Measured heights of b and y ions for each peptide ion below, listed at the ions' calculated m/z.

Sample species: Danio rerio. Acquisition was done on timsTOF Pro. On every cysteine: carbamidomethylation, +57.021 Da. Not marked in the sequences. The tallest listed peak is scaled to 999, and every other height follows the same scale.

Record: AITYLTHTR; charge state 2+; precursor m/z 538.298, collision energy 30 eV
{276.167, 115} y(2)
{286.176, 301} b(3)
{413.226, 297} y(3)
{449.239, 152} b(4)
{514.273, 921} y(4)
{562.324, 141} b(5)
{627.357, 999} y(5)
{663.371, 45} b(6)
{790.421, 698} y(6)
{800.430, 208} b(7)
{891.468, 498} y(7)
{901.478, 37} b(8)
{1004.552, 45} y(8)

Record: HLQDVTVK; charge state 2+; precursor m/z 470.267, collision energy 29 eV
{246.181, 487} y(2)
{251.150, 339} b(2)
{347.229, 339} y(3)
{379.209, 834} b(3)
{446.297, 487} y(4)
{494.236, 784} b(4)
{561.324, 421} y(5)
{593.304, 611} b(5)
{689.383, 999} y(6)
{694.352, 685} b(6)
{793.420, 248} b(7)
{802.467, 223} y(7)

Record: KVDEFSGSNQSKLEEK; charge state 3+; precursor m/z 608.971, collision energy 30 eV
{276.155, 146} y(2)
{323.692, 646} y(5)^2+
{343.198, 548} b(3)
{405.198, 475} y(3)
{472.240, 366} b(4)
{488.259, 755} y(8)^2+
{518.282, 426} y(4)
{531.775, 573} y(9)^2+
{546.751, 999} b(10)^2+
{560.286, 585} y(10)^2+
{603.802, 609} y(11)^2+
{619.309, 134} b(5)
{646.377, 341} y(5)
{677.336, 280} y(12)^2+
{706.341, 646} b(6)
{733.409, 305} y(6)
{763.362, 110} b(7)
{775.378, 110} b(14)^2+
{799.371, 621} y(14)^2+
{848.905, 597} y(15)^2+
{850.394, 597} b(8)
{861.468, 256} y(7)
{964.437, 231} b(9)
{975.511, 110} y(8)
{1062.543, 244} y(9)
{1206.596, 914} y(11)

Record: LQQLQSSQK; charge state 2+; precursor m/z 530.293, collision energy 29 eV
{362.203, 222} y(3)
{370.208, 155} b(3)
{449.235, 192} y(4)
{483.293, 163} b(4)
{577.294, 333} y(5)
{690.378, 274} y(6)
{818.437, 999} y(7)
{946.495, 89} y(8)

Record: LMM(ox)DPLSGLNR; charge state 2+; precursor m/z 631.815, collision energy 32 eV
{245.132, 80} b(2)
{289.162, 66} y(2)
{392.167, 452} b(3)
{402.246, 481} y(3)
{459.267, 343} y(4)
{507.194, 438} b(4)
{546.299, 532} y(5)
{659.383, 335} y(6)
{717.331, 248} b(6)
{756.436, 999} y(7)
{804.363, 248} b(7)
{861.384, 160} b(8)
{871.463, 423} y(8)
{974.469, 387} b(9)
{1018.499, 204} y(9)
{1149.539, 66} y(10)

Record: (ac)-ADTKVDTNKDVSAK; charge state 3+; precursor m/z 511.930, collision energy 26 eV
{218.150, 223} y(2)
{229.082, 186} b(2)
{305.182, 640} y(3)
{324.190, 41} y(6)^2+
{330.130, 295} b(3)
{381.211, 241} y(7)^2+
{404.250, 858} y(4)
{431.735, 322} y(8)^2+
{458.225, 340} b(4)
{489.249, 168} y(9)^2+
{508.256, 313} b(9)^2+
{519.277, 999} y(5)
{538.783, 590} y(10)^2+
{557.293, 304} b(5)
{565.770, 595} b(10)^2+
{602.830, 436} y(11)^2+
{615.304, 182} b(11)^2+
{647.372, 572} y(6)
{653.354, 381} y(12)^2+
{658.820, 236} b(12)^2+
{672.320, 390} b(6)
{694.339, 291} b(13)^2+
{710.868, 559} y(13)^2+
{761.415, 368} y(7)
{773.368, 186} b(7)
{862.463, 154} y(8)
{887.411, 136} b(8)
{977.490, 136} y(9)
{1076.558, 281} y(10)
{1130.532, 136} b(10)

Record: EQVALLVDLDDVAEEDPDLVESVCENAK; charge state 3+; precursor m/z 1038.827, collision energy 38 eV
{258.108, 500} b(2)
{332.193, 814} y(3)
{357.177, 328} b(3)
{428.214, 328} b(4)
{461.235, 128} y(4)
{518.242, 999} y(9)^2+
{541.298, 414} b(5)
{621.266, 514} y(5)
{654.382, 842} b(6)
{680.824, 956} y(12)^2+
{720.334, 328} y(6)
{753.451, 557} b(7)
{802.859, 300} y(14)^2+
{807.367, 500} y(7)
{868.477, 300} b(8)
{902.899, 128} y(16)^2+
{936.409, 671} y(8)
{981.562, 328} b(9)
{1035.478, 328} y(9)
{1067.460, 628} y(19)^2+
{1096.589, 128} b(10)
{1148.562, 171} y(10)
{1181.516, 614} y(21)^2+
{1310.684, 542} b(12)

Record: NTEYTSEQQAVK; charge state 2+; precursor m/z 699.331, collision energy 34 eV
{216.098, 557} b(2)
{317.218, 999} y(3)
{345.140, 253} b(3)
{445.277, 885} y(4)
{508.204, 392} b(4)
{573.336, 544} y(5)
{609.251, 228} b(5)
{702.378, 367} y(6)
{789.410, 126} y(7)
{890.458, 291} y(8)
{953.385, 278} b(8)
{1053.521, 619} y(9)
{1182.564, 215} y(10)

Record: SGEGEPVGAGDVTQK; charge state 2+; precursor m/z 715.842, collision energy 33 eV
{274.103, 431} b(3)
{331.125, 88} b(4)
{376.219, 192} y(3)
{460.167, 999} b(5)
{475.287, 248} y(4)
{557.220, 336} b(6)
{590.314, 240} y(5)
{647.336, 448} y(6)
{656.289, 336} b(7)
{713.310, 72} b(8)
{718.373, 464} y(7)
{775.394, 775} y(8)
{784.347, 80} b(9)
{874.463, 152} y(9)
{956.396, 328} b(11)
{971.516, 671} y(10)
{1055.464, 176} b(12)
{1157.580, 248} y(12)
{1284.570, 88} b(14)